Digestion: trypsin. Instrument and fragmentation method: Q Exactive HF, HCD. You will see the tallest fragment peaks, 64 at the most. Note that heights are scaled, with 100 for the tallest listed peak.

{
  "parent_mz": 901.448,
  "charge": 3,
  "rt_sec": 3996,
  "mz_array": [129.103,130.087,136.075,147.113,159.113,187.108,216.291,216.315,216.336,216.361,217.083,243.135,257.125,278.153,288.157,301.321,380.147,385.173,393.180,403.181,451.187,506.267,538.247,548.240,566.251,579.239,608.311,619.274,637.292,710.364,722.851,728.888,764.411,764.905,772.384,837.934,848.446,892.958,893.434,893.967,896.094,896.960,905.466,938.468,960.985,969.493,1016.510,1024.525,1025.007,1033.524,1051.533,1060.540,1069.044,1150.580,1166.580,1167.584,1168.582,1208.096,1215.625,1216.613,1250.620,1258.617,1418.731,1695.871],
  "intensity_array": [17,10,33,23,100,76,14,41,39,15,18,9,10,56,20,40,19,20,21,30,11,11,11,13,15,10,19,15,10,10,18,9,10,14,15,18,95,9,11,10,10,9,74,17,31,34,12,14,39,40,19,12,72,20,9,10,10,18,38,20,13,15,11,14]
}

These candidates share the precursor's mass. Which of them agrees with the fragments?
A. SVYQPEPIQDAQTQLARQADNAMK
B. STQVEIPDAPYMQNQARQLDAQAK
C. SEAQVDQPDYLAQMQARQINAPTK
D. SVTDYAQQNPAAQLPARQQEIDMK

SVTDYAQQNPAAQLPARQQEIDMK (D).

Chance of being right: 0.99
Fragment annotation: 129.103 is y1-H2O; 130.087 is y1-NH3; 136.075 is immonium Y; 147.113 is y1; 159.113 is a2; 187.108 is b2; 217.083 is internal TD; 243.135 is internal EI; 257.125 is internal QQ; 278.153 is y2; 288.157 is b3; 380.147 is internal TDY; 385.173 is b4-H2O; 393.180 is y3; 403.181 is b4; 506.267 is y4; 538.247 is a5; 548.240 is b5-H2O; 566.251 is b5; 608.311 is y10^2; 619.274 is b6-H2O; 637.292 is b6; 728.888 is y12^2; 764.411 is y13^2; 848.446 is y15^2; 896.960 is y16-NH3^2; 905.466 is y16^2; 960.985 is y17-NH3^2; 969.493 is y17^2; 1024.525 is y18-H2O^2; 1025.007 is y18-NH3^2; 1033.524 is y18^2; 1060.540 is y19-NH3^2; 1069.044 is y19^2; 1150.580 is y20^2; 1208.096 is y21^2; 1215.625 is y10; 1258.617 is y22^2; 1695.871 is y15